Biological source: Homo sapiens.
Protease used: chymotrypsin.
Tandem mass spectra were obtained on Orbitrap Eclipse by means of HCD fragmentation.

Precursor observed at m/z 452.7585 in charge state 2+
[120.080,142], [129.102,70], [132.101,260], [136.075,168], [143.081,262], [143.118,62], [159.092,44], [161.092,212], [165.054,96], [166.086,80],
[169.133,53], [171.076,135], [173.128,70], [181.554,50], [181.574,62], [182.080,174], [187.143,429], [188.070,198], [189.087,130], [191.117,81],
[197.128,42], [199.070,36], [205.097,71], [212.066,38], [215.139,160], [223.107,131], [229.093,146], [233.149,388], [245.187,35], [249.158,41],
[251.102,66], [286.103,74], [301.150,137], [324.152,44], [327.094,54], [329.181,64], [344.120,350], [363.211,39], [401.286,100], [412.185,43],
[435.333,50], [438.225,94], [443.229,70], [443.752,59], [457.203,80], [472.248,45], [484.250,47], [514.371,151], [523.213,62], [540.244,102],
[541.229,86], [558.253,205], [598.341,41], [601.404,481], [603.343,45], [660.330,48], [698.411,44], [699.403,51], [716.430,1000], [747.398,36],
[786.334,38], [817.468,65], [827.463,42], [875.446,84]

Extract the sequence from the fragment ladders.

The precursor ion (m/z 452.7585, charge 2+) has a neutral mass of 903.502 Da.

Start at 19.018 (water plus a proton) and follow the y series from the C-terminus:
y1 132.101: +113.083 = L/I
y2 245.187: +113.086 = L/I
y3 401.286: +156.099 = R
y4 514.371: +113.085 = L/I
y5 601.404: +87.033 = S
y6 716.430: +115.026 = D
y7 817.468: +101.038 = T
Step from the last y ion to MH+: 87.04 = S

Reading from the N-terminal end, the b series starts at a proton (1.007):
b2 189.087: +188.080 = tentatively G + M, or S + T, order unknown
b ion 660.330: +471.243 = an unassigned stretch
Mass difference, last b ion to MH+ minus H2O: 226.17 = a mass that would fit L/I + L/I

The assignment is STDSIRLL, and calculation gives its mass as 903.503 Da. These steps cannot tell L from I.

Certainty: secure, 99%
What each peak is: y1 at 132.101; y2 at 245.187; y3 at 401.286; y4 at 514.371; y5 at 601.404; y6 at 716.430; y7 at 817.468; b2 at 189.087; b6 at 660.330; y6-H2O at 698.411; y6-NH3 at 699.403; b2-H2O at 171.076; b3-H2O at 286.103; a2 at 161.092; parent-H2O 2+ at 443.752; DSIR internal at 472.248